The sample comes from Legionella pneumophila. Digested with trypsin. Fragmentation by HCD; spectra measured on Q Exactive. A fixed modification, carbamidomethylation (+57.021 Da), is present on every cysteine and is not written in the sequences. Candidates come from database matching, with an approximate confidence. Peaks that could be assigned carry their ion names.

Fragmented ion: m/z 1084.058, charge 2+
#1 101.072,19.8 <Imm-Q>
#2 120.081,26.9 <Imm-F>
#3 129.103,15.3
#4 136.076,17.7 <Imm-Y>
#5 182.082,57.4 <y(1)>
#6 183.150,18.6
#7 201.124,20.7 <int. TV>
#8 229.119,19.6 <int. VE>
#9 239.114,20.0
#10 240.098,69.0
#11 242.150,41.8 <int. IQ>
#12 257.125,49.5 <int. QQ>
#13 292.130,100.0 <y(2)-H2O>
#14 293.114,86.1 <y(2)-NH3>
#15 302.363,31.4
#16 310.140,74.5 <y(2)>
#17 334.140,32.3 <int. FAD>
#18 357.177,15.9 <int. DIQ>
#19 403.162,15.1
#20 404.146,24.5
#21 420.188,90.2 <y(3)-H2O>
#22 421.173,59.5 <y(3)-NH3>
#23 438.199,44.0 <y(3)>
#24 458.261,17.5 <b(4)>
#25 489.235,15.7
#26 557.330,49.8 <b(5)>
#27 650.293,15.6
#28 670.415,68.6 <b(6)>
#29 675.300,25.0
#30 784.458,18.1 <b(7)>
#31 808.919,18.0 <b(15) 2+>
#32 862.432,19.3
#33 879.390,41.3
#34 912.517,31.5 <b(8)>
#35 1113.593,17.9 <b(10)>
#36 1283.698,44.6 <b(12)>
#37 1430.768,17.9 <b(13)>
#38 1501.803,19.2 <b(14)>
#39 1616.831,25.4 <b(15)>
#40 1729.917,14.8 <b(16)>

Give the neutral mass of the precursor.
2166.101 Da, found by subtracting 1.00728 from the m/z and multiplying the difference by 2.

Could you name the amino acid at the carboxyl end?
Y, that is, tyrosine.

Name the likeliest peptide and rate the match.
#1 KTVEVINQSNGLFADIQQY (confident)

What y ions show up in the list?
y1, y2 and y3.